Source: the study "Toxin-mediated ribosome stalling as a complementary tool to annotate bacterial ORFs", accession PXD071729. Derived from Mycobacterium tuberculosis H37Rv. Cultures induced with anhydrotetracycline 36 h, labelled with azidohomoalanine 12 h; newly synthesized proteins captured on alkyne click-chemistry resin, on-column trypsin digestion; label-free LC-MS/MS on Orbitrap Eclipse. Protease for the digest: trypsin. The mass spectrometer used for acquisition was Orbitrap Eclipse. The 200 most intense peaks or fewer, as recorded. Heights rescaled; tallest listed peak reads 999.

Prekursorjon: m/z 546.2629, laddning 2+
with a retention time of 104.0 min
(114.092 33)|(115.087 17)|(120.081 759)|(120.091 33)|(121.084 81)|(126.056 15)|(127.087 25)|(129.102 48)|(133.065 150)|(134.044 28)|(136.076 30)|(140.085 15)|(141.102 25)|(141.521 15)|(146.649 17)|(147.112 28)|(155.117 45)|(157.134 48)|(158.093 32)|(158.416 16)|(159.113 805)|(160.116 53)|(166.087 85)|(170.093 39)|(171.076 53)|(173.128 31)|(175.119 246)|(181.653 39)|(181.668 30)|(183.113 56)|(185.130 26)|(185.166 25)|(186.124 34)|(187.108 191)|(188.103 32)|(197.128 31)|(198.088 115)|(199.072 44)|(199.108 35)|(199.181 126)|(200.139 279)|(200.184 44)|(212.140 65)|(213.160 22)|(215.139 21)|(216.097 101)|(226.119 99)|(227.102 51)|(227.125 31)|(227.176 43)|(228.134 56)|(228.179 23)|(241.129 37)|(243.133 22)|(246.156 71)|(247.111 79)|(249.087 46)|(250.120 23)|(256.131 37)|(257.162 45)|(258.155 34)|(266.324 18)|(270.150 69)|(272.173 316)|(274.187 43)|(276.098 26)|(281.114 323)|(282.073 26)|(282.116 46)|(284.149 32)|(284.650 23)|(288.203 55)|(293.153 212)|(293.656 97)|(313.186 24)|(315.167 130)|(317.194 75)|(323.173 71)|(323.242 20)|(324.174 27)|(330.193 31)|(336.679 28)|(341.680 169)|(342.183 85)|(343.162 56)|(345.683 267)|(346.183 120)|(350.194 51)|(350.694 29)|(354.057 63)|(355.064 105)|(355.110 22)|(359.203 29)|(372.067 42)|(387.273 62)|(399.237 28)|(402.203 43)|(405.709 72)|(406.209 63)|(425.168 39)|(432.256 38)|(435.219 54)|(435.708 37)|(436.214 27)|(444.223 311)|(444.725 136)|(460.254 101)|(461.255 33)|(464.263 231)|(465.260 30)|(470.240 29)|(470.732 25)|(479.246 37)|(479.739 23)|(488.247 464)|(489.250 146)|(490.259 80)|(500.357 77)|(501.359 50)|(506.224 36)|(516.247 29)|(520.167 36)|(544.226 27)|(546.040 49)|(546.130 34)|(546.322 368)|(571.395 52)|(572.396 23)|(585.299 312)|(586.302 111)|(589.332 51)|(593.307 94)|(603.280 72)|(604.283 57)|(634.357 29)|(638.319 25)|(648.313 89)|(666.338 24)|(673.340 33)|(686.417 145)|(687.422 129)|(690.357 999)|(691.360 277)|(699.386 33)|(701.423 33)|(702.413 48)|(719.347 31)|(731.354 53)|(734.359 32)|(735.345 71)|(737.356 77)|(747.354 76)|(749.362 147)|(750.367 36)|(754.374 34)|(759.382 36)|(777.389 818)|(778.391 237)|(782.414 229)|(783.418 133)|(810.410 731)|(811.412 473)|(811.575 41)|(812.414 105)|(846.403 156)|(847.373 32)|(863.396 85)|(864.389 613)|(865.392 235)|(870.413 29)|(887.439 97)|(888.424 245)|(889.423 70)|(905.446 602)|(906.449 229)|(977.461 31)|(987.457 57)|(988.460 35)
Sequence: NIDTGMGVER
Conf.: 90%
PTMs: none
Formula: C43H74N14O17S
Calculated mass: 1090.5077 Da
Mass error: +3.2 ppm
Explained intensity: 12%
Bond coverage: 6 of 9
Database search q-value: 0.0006
Source protein: Alanine--tRNA ligase (alaS, P9WFW7)
Protein positions: 227-236
Taxon: Mycobacterium tuberculosis
Observed mass: 1090.511 Da
Ion assignments: 864.389 is y8; 200.139 is a2; 175.119 is y1; 865.392 is y8 isotope; 749.362 is y7; 315.167 is a3; 460.254 is y4; 648.313 is y6; 343.162 is b3; 228.134 is b2; 731.354 is y7-H2O; 750.367 is y7 isotope; 461.255 is y4 isotope; 158.093 is y1-NH3; 847.373 is y8-NH3; 977.461 is y9
Another precursor seems to contribute: TRTEPPQFD, 2+, precursor 545.76. Ions: 134.044 is y1; 258.155 is b2; 281.114 is y2; 359.203 is b3; 488.247 is b4; 506.224 is y4; 585.299 is b5; 603.280 is y5; 810.410 is b7